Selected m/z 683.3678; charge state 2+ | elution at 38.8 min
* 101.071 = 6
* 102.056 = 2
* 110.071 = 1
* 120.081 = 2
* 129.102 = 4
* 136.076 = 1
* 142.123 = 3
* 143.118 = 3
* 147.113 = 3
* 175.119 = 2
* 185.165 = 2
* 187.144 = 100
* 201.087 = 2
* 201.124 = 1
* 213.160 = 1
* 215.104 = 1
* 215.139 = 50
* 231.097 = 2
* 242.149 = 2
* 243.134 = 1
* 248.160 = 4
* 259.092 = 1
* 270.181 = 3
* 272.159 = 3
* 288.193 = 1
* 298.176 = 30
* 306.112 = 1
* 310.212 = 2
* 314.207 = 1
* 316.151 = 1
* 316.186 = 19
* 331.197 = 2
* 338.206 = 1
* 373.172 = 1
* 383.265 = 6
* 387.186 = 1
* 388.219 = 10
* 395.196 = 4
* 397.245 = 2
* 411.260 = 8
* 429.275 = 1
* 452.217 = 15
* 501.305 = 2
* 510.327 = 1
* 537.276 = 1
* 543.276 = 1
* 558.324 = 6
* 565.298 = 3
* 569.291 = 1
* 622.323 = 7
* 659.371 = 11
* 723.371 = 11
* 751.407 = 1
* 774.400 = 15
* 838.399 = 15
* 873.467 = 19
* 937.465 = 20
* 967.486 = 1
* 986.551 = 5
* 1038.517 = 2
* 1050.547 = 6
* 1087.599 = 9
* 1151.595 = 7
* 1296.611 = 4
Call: TLTLVDTGIGM[+15.9949]TK (0.50); else TLTIVDTGIGM[+15.9949]TK (0.50)
Observed mass: 1364.721 Da
Assignments for the leading candidate:
| m/z | ion |
|---|---|
| 129.102 | y1-H2O |
| 147.113 | y1 |
| 185.165 | int. LV-CO |
| 187.144 | a2 |
| 213.160 | int. LV |
| 215.104 | int. VD |
| 215.139 | b2 |
| 248.160 | y2 |
| 272.159 | int. TGI |
| 288.193 | a3 |
| 298.176 | b3-H2O |
| 306.112 | int. GM[+15.9949]T |
| 314.207 | int. TLV |
| 316.151 | int. VDT |
| 316.186 | b3 |
| 331.197 | y3-CH4SO |
| 373.172 | int. VDTG |
| 387.186 | int. DTGI |
| 388.219 | y4-CH4SO |
| 395.196 | y3 |
| 411.260 | b4-H2O |
| 429.275 | b4 |
| 452.217 | y4 |
| 501.305 | y5-CH4SO |
| 510.327 | b5-H2O |
| 558.324 | y6-CH4SO |
| 565.298 | y5 |
| 622.323 | y6 |
| 659.371 | y7-CH4SO |
| 723.371 | y7 |
| 774.400 | y8-CH4SO |
| 838.399 | y8 |
| 873.467 | y9-CH4SO |
| 937.465 | y9 |
| 986.551 | y10-CH4SO |
| 1050.547 | y10 |
| 1087.599 | y11-CH4SO |
| 1151.595 | y11 |

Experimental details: The sample comes from Canis lupus familiaris. Sample conditions: strain: adipose-derived mesenchymal stem cells; material: secretome (conditioned culture medium); health: healthy donor; medium: serum-free DMEM low glucose, 48 h; extract: TCA/deoxycholate protein precipitation, trypsin digest. The protease here was trypsin. Data were collected on Q Exactive Plus.